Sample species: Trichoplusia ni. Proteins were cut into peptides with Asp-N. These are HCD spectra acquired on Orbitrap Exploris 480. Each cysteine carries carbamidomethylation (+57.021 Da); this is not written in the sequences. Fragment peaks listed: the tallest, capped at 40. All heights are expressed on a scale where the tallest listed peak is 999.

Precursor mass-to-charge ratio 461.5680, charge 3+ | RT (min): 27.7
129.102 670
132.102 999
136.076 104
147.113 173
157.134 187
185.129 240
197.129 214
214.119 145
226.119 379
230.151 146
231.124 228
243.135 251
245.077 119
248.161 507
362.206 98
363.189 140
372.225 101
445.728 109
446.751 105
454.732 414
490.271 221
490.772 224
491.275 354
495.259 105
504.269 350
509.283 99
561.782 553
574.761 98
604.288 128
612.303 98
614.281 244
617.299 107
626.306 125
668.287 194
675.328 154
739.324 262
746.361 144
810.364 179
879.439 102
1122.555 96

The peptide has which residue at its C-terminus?
Leucine or isoleucine (L/I)

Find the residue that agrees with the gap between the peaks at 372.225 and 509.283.
Gap 137.058: histidine (H), residue mass 137.059.

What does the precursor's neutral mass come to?
From (m/z − 1.00728) × 3 we get 1381.682 Da.

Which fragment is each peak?
y1 +I (132.10) | b3 +DKK (372.23) | b4 +H (509.28) | b8++ (454.73) | b9++ +V (504.27) | b10 +D (1122.56) | b10++ (561.78) | b11++ +E (626.31) | y2-H2O (243.14) | b2-H2O (226.12) | b4-H2O (491.28) | b8-H2O++ (445.73) | b9-H2O++ (495.26) | b11-H2O++ (617.30) | int DE (245.08) | int PQSSVD (614.28)

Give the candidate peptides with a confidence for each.
* DKKHPQSSVDEI, 99%

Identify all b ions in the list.
b3, b4, b8, b9, b10 and b11.

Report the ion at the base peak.
What appears at m/z 132.102 is y1, namely the last residue (I), charge 1+.

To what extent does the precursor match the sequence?
The calculated value is m/z 461.5685, and the resulting error is -1.1 ppm.